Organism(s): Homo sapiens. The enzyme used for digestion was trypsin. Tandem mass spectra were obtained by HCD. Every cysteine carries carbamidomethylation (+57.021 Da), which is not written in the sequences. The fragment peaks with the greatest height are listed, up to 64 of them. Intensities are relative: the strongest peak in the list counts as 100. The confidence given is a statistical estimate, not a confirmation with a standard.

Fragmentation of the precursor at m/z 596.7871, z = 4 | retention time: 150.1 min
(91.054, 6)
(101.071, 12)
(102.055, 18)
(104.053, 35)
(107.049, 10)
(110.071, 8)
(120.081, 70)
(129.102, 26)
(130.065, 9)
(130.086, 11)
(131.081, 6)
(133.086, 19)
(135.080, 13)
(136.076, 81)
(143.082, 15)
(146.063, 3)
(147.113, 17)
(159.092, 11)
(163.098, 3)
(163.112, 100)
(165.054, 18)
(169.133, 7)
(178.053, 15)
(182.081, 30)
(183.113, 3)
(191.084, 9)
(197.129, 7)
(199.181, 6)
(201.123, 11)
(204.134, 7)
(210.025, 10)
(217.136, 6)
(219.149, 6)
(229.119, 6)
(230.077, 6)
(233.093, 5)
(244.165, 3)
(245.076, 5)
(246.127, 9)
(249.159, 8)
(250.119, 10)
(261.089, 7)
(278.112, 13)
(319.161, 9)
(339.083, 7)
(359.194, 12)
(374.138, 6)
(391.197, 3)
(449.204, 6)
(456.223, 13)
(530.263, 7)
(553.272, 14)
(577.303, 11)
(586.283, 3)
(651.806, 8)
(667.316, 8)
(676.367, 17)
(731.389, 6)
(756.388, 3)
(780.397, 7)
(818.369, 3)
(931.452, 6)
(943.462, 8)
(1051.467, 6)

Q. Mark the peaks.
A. imm(Y) (136.076) | imm(F) (120.081) | imm(M) (104.053) | y1-H2O (129.102) | imm(E) (102.055) | b6 (676.367) | y1 (147.113) | y5 (553.272) | y4 (456.223) | y1-NH3 (130.086) | b5 (577.303) | y3 (319.161) | y6 (667.316) | imm(H) (110.071) | y8 (943.462) | y7 (780.397) | y2 (204.134) | b9 (1051.467) | int. VFSD (449.204) | int. LYN (391.197)

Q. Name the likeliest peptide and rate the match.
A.
1. KVFSDVMEDLYNYINPHN[Deamidated]GK (prob. 99%)

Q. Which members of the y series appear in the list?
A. y1, y2, y3, y4, y5, y6, y7 and y8.

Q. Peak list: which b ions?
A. b5, b6 and b9.